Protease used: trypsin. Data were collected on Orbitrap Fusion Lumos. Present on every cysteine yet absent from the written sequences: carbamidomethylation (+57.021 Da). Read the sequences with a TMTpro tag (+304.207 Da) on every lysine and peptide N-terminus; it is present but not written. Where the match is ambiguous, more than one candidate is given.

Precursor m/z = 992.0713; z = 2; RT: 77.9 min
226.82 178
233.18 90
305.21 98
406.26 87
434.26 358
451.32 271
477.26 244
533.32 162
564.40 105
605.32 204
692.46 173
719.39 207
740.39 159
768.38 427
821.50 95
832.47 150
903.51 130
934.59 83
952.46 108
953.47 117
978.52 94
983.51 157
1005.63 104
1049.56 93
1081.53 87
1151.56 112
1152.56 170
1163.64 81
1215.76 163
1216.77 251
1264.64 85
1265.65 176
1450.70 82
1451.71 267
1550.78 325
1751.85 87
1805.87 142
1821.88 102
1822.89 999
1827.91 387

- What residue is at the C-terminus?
  It is lysine (K).

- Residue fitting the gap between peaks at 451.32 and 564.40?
  With a residue mass of 113.08, leucine or isoleucine (L/I) matches the gap of 113.08.

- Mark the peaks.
  - whole tag, 305.21
- y1, 451.32
- b2, 477.26
- y2, 564.40
- b3, 605.32
- y4, 692.46
- a4, 740.39
- b4, 768.38
- y5, 821.50
- y6, 934.59
- b6, 978.52
- y7, 1005.63
- b7, 1049.56
- y9, 1215.76

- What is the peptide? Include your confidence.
  GDQYPIALEGALK
Reliability: 0.99
Probably co-isolated: EVGELAQGGAFGSIMGR (2+, m/z 992.02): b2 533.32, b4 719.39, b5 832.47, b6 903.51, y10 952.46, y12 1151.56, y13 1264.64, y15 1450.70